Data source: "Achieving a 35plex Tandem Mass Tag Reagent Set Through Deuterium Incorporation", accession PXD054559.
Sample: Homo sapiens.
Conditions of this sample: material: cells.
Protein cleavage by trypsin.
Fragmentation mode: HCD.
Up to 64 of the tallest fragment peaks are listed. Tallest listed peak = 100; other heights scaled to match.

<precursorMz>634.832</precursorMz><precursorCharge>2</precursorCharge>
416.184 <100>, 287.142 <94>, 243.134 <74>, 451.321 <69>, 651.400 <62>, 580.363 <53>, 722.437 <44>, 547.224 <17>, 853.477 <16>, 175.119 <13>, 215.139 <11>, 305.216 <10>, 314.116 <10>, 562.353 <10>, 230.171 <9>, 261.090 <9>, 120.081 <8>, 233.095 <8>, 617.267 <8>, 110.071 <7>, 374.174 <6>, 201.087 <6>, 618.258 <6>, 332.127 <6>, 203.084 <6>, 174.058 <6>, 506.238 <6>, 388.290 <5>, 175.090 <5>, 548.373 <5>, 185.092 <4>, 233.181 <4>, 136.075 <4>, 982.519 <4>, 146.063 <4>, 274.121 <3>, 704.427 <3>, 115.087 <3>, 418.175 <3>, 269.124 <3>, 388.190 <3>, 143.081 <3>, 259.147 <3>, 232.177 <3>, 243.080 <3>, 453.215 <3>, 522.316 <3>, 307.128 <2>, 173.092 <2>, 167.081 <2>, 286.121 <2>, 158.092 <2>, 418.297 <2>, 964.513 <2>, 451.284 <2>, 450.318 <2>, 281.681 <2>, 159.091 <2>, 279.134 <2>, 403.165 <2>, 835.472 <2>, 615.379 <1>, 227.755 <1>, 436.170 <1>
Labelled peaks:
451.321,y(1)
580.363,y(2)
651.400,y(3)
722.437,y(4)
853.477,y(5)
982.519,y(6)
174.058,b(1)
287.142,b(2)
416.184,b(3)
547.224,b(4)
618.258,b(5)
562.353,y(2)-H2O
704.427,y(4)-H2O
835.472,y(5)-H2O
964.513,y(6)-H2O
146.063,a(1)
259.147,a(2)
388.190,a(3)
115.087,internal-AA-CO
143.081,internal-AA
173.092,internal-AE-CO
175.090,internal-MA-CO
201.087,internal-AE
203.084,internal-MA
215.139,internal-IE-CO
233.095,internal-EM-CO
243.080,internal-EM-H2O
243.134,internal-IE
261.090,internal-EM
274.121,internal-MAA
314.116,internal-EMA-H2O
332.127,internal-EMA
374.174,internal-IEM
403.165,internal-EMAA
305.216,intact tag
Call: (ac)-MIEMAAEK(tmtpro) (confidence 99%)
Formula: C48[13C]7H94N10[15N]2O17S2; Calculated monoisotopic mass: 1267.6477 Da; Matched intensity: 86%; Backbone bonds with an ion: 7 of 7; Protein match: 7SK snRNA methylphosphate capping enzyme (MEPCE, Q7L2J0); Measured neutral mass: 1267.649 Da